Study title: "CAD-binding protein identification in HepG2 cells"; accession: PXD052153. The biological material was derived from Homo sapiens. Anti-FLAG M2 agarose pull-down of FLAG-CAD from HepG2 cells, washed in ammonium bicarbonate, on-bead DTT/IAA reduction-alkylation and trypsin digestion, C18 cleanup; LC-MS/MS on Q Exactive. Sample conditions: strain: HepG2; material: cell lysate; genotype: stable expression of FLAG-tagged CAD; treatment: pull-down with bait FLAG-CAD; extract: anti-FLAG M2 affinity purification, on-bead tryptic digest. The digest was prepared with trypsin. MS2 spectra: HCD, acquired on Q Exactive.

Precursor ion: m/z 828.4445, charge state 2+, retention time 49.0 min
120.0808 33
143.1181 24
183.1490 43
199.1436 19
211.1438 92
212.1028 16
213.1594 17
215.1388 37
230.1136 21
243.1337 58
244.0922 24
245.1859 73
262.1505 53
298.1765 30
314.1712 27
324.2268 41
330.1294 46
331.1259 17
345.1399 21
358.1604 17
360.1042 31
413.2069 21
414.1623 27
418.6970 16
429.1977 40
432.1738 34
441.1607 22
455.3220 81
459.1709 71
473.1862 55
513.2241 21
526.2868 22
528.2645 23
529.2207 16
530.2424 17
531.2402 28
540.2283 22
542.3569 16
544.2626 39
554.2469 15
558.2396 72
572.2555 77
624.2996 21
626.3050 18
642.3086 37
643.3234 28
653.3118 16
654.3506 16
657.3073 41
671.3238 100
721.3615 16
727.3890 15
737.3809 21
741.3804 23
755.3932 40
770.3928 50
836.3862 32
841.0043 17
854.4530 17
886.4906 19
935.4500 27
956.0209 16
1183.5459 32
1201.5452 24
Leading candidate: IEDDVVVTQDSPLIL (0.99)
Formula: C73H122N16O27 | Monoisotopic mass: 1654.8665 Da | Share of listed intensity explained: 50% | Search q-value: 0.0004 | Protein's organism: Homo sapiens | Observed mass: 1654.874 Da | Peptide ends: one end was not made by the enzyme | Order not shown by the fragments: I1-E2, T8-D10, P12-L13
Ions assigned:
215.1388: a2
243.1337: b2
245.1859: y2
298.1765: SPL internal
314.1712: DVV internal
324.2268: PLI internal
330.1294: DDV internal
331.1259: QDS internal
345.1399: TQD internal
358.1604: b3
360.1042: EDD internal
429.1977: DDVV internal
432.1738: TQDS internal
455.3220: y4
459.1709: EDDV internal
473.1862: b4
542.3569: y5
544.2626: a5
554.2469: b5-H2O
572.2555: b5
653.3118: b6-H2O
671.3238: b6
770.3928: b7
886.4906: y8
1183.5459: b11-H2O